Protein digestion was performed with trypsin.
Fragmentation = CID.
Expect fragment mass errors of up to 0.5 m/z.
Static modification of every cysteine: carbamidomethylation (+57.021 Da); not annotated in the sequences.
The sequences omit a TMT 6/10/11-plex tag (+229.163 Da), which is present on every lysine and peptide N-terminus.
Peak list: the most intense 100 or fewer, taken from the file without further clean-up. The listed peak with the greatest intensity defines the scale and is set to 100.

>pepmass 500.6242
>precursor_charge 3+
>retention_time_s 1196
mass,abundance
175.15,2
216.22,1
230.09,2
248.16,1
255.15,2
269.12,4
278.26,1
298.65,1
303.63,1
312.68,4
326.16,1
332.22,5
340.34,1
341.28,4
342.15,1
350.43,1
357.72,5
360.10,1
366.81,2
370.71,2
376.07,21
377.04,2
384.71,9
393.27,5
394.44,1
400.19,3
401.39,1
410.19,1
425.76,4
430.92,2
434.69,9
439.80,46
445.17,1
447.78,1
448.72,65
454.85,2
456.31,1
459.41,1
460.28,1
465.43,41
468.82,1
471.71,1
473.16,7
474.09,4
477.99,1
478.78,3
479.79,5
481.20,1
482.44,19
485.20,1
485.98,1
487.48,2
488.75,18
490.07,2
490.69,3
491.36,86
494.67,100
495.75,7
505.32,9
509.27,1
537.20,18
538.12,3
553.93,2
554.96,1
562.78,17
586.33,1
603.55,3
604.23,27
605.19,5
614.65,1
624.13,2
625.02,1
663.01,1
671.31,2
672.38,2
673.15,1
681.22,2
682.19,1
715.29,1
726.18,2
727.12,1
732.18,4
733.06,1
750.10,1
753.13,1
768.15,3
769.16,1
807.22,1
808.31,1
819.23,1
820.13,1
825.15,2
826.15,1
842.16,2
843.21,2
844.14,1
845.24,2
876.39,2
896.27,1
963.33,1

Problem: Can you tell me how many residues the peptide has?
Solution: It has 10 residues.

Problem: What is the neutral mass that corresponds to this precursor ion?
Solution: Multiplying (m/z − 1.00728) by 3 gives a neutral mass of 1498.851 Da.

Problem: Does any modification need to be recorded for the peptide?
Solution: No modification to report.

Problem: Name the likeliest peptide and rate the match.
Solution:
1. VAHSGSQIDK (99%)

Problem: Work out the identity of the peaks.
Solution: 376.07 -> y1 +K, 491.36 -> y2 +D, 604.23 -> y3 +I, 732.18 -> y4 +Q, 482.44 -> y7²⁺ +SGS, 400.19 -> b2 +VA, 537.20 -> b3 +H, 269.12 -> b3²⁺, 624.13 -> b4 +S, 312.68 -> b4²⁺, 681.22 -> b5 +G, 341.28 -> b5²⁺, 768.15 -> b6 +S, 384.71 -> b6²⁺, 448.72 -> b7²⁺ +Q, 505.32 -> b8²⁺ +I, 562.78 -> b9²⁺ +D, 439.80 -> b7-H2O²⁺, 494.67 -> prec-H2O³⁺, 377.04 -> y1 iso1, 538.12 -> b3 iso1, 605.19 -> y3 iso1, 625.02 -> b4 iso1, 682.19 -> b5 iso1, 733.06 -> y4 iso1, 769.16 -> b6 iso1

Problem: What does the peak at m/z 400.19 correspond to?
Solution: m/z 400.19 is identified as b2, representing the first 2 residues (VA), charge 1+.

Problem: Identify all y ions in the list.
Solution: y1, y2, y3, y4 and y7.

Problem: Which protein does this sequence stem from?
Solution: Isoform 2 of SCY1-like protein 2 (Scyl2, Q8CFE4-2), residues 214 to 223.

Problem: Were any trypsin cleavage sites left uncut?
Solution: Zero.